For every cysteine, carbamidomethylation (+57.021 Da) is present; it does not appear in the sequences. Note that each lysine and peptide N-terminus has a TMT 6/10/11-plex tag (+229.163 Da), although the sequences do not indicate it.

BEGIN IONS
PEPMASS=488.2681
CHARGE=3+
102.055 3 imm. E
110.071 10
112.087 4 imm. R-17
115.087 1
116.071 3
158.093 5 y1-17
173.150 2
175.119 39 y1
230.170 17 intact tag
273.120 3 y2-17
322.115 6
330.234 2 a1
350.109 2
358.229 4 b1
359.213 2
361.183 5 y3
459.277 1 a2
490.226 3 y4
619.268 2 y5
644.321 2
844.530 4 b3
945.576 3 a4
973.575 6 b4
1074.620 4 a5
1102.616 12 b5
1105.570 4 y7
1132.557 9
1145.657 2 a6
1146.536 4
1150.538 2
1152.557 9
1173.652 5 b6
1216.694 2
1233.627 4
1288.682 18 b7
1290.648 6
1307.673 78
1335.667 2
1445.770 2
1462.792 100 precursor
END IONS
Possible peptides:
  QEKEEADR, secure, 99%
Modified residues: only the fixed ones
Chemical formula: C55[13C]8H105N15[15N]2O22
Calculated mass: 1461.7829 Da
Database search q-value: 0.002
Precursor neutral mass: 1461.782 Da

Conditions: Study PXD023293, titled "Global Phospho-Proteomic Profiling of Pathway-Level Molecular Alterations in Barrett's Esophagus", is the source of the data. The sample was sourced from Homo sapiens. The sample: material: esophageal biopsy; multiplexed: Barrett's esophagus, paired adjacent normal and non-Barrett's control biopsies. Protein cleavage by trypsin. Instrument used: Q Exactive HF-X. Fragment m/z values are singly charged equivalents where a charge could be assigned, and as recorded otherwise.